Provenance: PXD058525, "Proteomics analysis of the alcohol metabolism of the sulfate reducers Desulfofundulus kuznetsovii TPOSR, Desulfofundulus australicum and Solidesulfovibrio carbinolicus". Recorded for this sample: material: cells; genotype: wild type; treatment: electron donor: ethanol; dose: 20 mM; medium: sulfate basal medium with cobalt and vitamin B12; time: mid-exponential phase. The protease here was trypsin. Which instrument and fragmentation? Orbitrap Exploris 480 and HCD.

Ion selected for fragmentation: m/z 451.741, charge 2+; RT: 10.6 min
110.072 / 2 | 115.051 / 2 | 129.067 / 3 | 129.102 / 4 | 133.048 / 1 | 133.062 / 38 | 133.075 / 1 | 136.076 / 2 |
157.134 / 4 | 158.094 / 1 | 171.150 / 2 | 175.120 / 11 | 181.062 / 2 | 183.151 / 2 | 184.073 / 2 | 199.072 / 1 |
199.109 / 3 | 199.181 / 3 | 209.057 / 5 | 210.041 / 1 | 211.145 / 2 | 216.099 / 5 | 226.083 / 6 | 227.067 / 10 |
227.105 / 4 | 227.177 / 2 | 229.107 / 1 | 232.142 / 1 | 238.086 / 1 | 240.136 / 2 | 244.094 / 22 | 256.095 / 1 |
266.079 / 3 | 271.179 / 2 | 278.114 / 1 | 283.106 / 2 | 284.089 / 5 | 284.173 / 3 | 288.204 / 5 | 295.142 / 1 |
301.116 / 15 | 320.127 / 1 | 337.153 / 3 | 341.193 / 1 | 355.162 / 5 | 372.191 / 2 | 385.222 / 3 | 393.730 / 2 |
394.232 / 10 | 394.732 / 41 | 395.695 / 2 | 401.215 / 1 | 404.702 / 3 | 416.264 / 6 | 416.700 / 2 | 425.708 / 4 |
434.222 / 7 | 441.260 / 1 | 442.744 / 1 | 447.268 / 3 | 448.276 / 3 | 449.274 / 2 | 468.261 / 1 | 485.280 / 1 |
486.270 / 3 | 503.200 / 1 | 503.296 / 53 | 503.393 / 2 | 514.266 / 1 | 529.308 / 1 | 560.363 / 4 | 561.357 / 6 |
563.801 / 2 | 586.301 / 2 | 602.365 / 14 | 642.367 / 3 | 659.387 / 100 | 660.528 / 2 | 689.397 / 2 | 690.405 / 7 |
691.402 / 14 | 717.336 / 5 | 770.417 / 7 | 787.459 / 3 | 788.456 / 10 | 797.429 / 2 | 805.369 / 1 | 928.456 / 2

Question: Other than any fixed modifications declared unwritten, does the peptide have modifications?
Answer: Negative.

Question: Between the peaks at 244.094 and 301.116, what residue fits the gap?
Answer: Between the peaks lies a gap of 57.022, matching glycine (G), for which the residue mass is 57.021.

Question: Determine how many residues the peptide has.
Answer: Length: 8 residues.

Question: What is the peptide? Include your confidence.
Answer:
1. DQGVSQLR (confidence 99%)

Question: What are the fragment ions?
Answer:
  175.12 y1
  288.20 y2
  416.26 y3
  503.30 y4
  602.37 y5
  659.39 y6
  244.09 b2
  301.12 b3
  158.09 y1-NH3
  271.18 y2-NH3
  486.27 y4-NH3
  642.37 y6-NH3
  770.42 y7-NH3
  385.22 y7-H2O²⁺
  226.08 b2-H2O
  227.07 b2-NH3
  283.11 b3-H2O
  284.09 b3-NH3
  216.10 a2
  372.19 QGVS internal

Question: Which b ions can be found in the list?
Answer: b2 and b3.